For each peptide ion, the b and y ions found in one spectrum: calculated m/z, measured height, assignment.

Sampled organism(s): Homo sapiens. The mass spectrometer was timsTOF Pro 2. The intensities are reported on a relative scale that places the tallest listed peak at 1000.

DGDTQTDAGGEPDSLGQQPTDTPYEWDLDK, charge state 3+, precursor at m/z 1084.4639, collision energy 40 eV
517.189 396 [b5]
533.248 521 [y8 2+]
676.330 633 [y5]
740.336 331 [y12 2+]
804.301 586 [b8]
804.365 598 [y13 2+]
805.373 1000 [y6]
861.322 426 [b9]
896.905 734 [y15 2+]
1047.386 426 [b11]
1065.489 550 [y8]
1103.003 592 [y19 2+]
1144.439 296 [b12]
1166.536 124 [y9]
1167.524 373 [y20 2+]
1196.035 687 [y21 2+]

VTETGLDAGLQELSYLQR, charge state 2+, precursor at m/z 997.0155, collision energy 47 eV
303.178 740 [y2]
416.262 760 [y3]
579.325 904 [y4]
601.319 486 [b6]
666.357 349 [y5]
716.346 294 [b7]
779.441 1000 [y6]
908.484 952 [y7]
957.489 390 [b10]
1036.542 356 [y8]
1277.685 418 [y11]
1392.712 493 [y12]
1505.796 390 [y13]

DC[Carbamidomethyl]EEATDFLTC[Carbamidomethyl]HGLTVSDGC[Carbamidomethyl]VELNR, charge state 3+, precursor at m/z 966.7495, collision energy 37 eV
276.065 643 [b2]
402.246 776 [y3]
405.107 643 [b3]
531.289 341 [y4]
534.150 737 [b4]
605.187 592 [b5]
706.235 369 [b6]
790.388 732 [y6]
858.893 771 [y15 2+]
875.856 1000 [b15 2+]
909.417 318 [y16 2+]
962.436 704 [y8]
965.959 693 [y17 2+]
968.330 363 [b8]
968.906 419 [b17 2+]
1097.007 425 [y19 2+]
1147.531 335 [y20 2+]
1148.536 413 [y10]
1183.049 598 [y21 2+]
1312.092 240 [y23 2+]

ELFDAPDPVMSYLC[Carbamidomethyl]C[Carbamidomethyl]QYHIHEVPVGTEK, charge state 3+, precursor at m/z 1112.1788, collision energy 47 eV
276.155 1000 [y2]
390.202 503 [b3]
505.229 853 [b4]
576.266 486 [b5]
630.346 232 [y6]
729.414 616 [y7]
848.909 582 [y14 2+]
858.457 587 [y8]
928.925 943 [y15 2+]
995.516 475 [y9]
1066.998 604 [y17 2+]
1176.035 604 [y19 2+]
1202.540 345 [b11]
1274.095 881 [y21 2+]
1331.609 638 [y22 2+]
1380.135 491 [y23 2+]
1473.167 475 [y25 2+]

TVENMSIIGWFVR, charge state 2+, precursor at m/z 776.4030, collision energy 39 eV
421.256 735 [y3]
444.209 699 [b4]
607.335 1000 [y4]
662.281 963 [b6]
664.357 434 [y5]
777.441 625 [y6]
890.525 412 [y7]
977.557 757 [y8]
1108.597 169 [y9]
1222.640 66 [y10]
1351.683 279 [y11]

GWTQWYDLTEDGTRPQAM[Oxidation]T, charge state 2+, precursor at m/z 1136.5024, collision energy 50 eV
338.138 706 [y3]
473.214 888 [b4]
563.249 1000 [y5]
659.294 503 [b5]
719.350 566 [y6]
822.357 825 [b6]
877.420 315 [y8]
992.447 350 [y9]
1050.468 287 [b8]
1121.489 455 [y10]
1151.516 524 [b9]
1222.537 867 [y11]
1450.648 818 [y13]

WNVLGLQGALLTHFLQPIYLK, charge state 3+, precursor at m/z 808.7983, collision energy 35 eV
301.130 690 [b2]
400.198 482 [b3]
423.260 661 [y3]
570.303 524 [b5]
743.445 744 [y12 2+]
761.456 1000 [y6]
775.928 810 [b14 2+]
807.474 583 [y14 2+]
871.504 601 [y15 2+]
874.540 387 [y7]
956.556 851 [y17 2+]
1001.567 54 [b18 2+]
1013.098 339 [y18 2+]
1062.633 417 [y19 2+]
1119.654 506 [y20 2+]
1158.667 494 [y9]

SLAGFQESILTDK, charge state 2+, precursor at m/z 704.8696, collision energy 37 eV
262.140 342 [y2]
329.182 620 [b4]
363.187 824 [y3]
476.250 406 [b5]
476.271 775 [y4]
589.356 390 [y5]
676.388 1000 [y6]
805.430 599 [y7]
820.384 139 [b8]
933.468 674 [b9]
933.489 283 [y8]
1080.557 572 [y9]
1137.579 455 [y10]
1208.616 690 [y11]

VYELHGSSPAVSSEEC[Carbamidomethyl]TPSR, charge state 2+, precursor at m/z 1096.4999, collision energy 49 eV
262.151 500 [y2]
642.325 662 [b5]
699.346 1000 [b6]
786.378 547 [b7]
873.410 270 [b8]
965.399 831 [y8]
1140.568 527 [b11]
1151.500 385 [y10]
1550.675 432 [y15]
1572.718 277 [b15]

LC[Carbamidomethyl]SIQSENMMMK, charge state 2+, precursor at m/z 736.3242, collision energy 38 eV
361.154 219 [b3]
409.194 562 [y3]
474.238 96 [b4]
540.234 320 [y4]
602.297 1000 [b5]
654.277 306 [y5]
783.320 105 [y6]
870.352 288 [y7]
998.410 448 [y8]
1111.495 91 [y9]
1198.526 269 [y10]

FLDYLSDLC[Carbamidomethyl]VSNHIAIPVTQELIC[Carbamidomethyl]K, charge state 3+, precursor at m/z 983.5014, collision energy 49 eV
376.187 779 [b3]
533.312 711 [y4]
539.250 564 [b4]
636.355 515 [y11 2+]
652.334 393 [b5]
739.366 1000 [b6]
891.460 552 [y7]
911.498 779 [y16 2+]
991.514 380 [y17 2+]
1048.056 356 [y18 2+]
1087.582 325 [y9]
1149.085 583 [y20 2+]
1205.627 386 [y21 2+]
1287.159 386 [y22 2+]